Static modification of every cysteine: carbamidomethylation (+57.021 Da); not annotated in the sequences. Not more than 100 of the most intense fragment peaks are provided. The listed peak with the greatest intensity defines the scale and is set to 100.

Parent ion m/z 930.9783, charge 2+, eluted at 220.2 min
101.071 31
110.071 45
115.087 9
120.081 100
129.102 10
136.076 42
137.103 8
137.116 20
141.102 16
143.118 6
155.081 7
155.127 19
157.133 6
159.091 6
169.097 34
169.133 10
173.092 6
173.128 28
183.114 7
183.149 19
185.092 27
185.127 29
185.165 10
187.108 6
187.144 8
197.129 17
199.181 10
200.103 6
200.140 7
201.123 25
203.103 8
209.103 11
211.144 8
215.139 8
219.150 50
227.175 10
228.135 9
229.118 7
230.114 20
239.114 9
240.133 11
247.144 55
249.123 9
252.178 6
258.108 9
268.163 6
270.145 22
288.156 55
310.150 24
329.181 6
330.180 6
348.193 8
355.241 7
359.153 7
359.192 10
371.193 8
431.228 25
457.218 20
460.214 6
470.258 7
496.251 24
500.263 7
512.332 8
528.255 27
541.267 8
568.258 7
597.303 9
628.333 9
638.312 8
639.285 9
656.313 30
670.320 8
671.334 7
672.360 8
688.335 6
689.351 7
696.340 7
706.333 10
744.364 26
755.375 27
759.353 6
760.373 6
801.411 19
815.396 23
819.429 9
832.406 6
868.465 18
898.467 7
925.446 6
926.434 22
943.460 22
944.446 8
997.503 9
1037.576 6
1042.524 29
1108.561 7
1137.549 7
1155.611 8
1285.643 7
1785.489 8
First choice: VFTTQELVQAFTHAPAT
Chance of being right: 99%
Backbone bonds with an ion: 11 of 16
Protein match: Activator of 90 kDa heat shock protein ATPase homolog 1 (AHSA1, O95433)
Location: 225-241
Taxon: Homo sapiens
Order not shown by the fragments: V1-F2, T4-E6, P15-T17
Assigned peaks:
288.156 → y3+
359.192 → y4+
496.251 → y5+
597.303 → y6+
744.364 → y7+
815.396 → y8+
943.460 → y9+
1042.524 → y10+
1155.611 → y11+
247.144 → b2+
348.193 → b3+
706.333 → b6+
819.429 → b7+
173.092 → y2-H2O+
270.145 → y3-H2O+
925.446 → y9-H2O+
926.434 → y9-NH3+
330.180 → b3-H2O+
431.228 → b4-H2O+
688.335 → b6-H2O+
801.411 → b7-H2O+
219.150 → a2+
240.133 → internal-APA
310.150 → internal-THA
359.153 → internal-TQE
371.193 → internal-QEL
457.218 → internal-AFTH
470.258 → internal-QELV
101.071 → immonium Q
110.071 → immonium H
120.081 → immonium F

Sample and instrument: Taxonomy: Homo sapiens. Peptide fragmentation: HCD.